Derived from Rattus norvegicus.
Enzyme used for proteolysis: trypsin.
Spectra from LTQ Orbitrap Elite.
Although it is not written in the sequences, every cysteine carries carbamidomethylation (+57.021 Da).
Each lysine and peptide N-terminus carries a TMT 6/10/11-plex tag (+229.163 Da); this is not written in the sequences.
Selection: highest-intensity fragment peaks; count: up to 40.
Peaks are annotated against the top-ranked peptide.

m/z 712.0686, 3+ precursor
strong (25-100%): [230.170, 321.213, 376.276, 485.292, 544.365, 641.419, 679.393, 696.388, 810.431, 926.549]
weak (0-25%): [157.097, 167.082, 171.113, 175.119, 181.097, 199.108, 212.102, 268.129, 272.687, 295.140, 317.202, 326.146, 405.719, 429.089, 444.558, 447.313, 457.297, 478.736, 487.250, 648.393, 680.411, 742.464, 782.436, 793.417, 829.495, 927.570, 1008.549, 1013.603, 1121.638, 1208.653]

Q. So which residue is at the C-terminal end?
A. That is lysine (K).

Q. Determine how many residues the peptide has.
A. 17 residues.

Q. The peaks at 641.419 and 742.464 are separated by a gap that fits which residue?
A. The match is threonine (T): gap 101.045, residue mass 101.048.

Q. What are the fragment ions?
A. 376.276 is y1, 447.313 is y2, 544.365 is y3, 272.687 is y3++, 641.419 is y4, 321.213 is y4++, 742.464 is y5, 829.495 is y6, 926.549 is y7, 317.202 is b1, 485.292 is b3, 696.388 is b5, 810.431 is b6, 1208.653 is b10, 457.297 is a3, 782.436 is a6, 171.113 is internal-PT-CO, 181.097 is internal-PT-H2O, 199.108 is internal-PT, 212.102 is internal-PN, 326.146 is internal-PNN, 230.170 is intact tag

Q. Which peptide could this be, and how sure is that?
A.
* SPAPNNPTLSPSTPPAK: 0.99

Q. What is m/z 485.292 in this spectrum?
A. The annotation at m/z 485.292 is b3, which stands for the first 3 residues (SPA), charge 1+.

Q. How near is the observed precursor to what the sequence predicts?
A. The error is +0.2 ppm relative to the theoretical m/z of 712.0685.